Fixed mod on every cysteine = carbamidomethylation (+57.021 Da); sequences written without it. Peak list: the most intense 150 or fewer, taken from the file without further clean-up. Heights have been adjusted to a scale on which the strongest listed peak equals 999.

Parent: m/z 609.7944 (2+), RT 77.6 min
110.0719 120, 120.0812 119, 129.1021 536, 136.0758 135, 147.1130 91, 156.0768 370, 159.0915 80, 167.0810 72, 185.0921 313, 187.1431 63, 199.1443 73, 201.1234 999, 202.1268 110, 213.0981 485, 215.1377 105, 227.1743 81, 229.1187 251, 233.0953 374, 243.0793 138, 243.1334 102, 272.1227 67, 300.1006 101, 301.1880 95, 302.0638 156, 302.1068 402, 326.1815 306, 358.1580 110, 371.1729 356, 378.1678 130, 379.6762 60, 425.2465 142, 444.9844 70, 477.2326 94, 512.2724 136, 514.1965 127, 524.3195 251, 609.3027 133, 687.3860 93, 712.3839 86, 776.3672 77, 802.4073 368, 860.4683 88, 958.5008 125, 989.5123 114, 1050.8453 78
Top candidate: EMGVDYVVIGH
Certainty: 0.99
PTMs: none
Elemental formula: C54H83N13O17S
Error: -0.7 ppm
Matched intensity: 41%
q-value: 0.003
Source protein: Triosephosphate isomerase (tpiA, A0A3S6QSM0)
Organism: Liquorilactobacillus hordei
Precursor neutral mass: 1217.574 Da
Termini: one end was not made by the enzyme
Peak assignments:
110.0719 → immonium H
136.0758 → immonium Y
156.0768 → y1
213.0981 → y2
233.0953 → a2
243.0793 → b2-H2O
272.1227 → internal-GVD
300.1006 → b3-H2O
326.1815 → y3
378.1678 → internal-VDY
425.2465 → y4
477.2326 → internal-VDYV
514.1965 → b5-H2O
524.3195 → y5
687.3860 → y6
802.4073 → y7
958.5008 → y9

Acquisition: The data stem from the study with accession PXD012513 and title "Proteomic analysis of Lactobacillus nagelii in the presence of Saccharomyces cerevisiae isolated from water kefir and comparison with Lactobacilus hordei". Sample details: organism: Liquorilactobacillus hordei; strain: TMW 1.1822; material: whole culture cells; treatment: none (single culture); time: 10 hour; medium: water kefir medium. Digestion: trypsin. The mass spectrometer used was Q Exactive HF, with HCD as the fragmentation method.